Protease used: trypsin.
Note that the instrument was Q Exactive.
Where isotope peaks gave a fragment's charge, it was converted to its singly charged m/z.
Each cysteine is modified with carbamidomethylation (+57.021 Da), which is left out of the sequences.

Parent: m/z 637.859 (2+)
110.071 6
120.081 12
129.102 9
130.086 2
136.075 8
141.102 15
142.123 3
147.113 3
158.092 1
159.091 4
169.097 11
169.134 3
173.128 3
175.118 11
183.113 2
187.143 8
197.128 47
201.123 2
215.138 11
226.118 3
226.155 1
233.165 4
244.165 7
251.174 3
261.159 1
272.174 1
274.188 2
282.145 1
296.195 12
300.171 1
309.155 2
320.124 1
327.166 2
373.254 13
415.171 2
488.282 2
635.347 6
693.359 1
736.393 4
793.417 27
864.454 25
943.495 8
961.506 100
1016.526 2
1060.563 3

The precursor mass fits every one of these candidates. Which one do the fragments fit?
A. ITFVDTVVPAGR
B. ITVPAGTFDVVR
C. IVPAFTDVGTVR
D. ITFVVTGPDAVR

B, sequence ITVPAGTFDVVR.

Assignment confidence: 0.99
Peak annotations: 120.081 immonium F, 141.102 internal PA-28, 158.092 y1-17, 169.097 internal PA, 173.128 internal TV-28, 175.118 y1, 183.113 internal TV-18, 187.143 a2, 197.128 b2-18, 201.123 internal TV, 215.138 b2, 226.118 internal PAG, 274.188 y2, 296.195 b3-18, 327.166 internal PAGT, 373.254 y3, 488.282 y4, 635.347 y5, 736.393 y6, 793.417 y7, 864.454 y8, 943.495 y9-18, 961.506 y9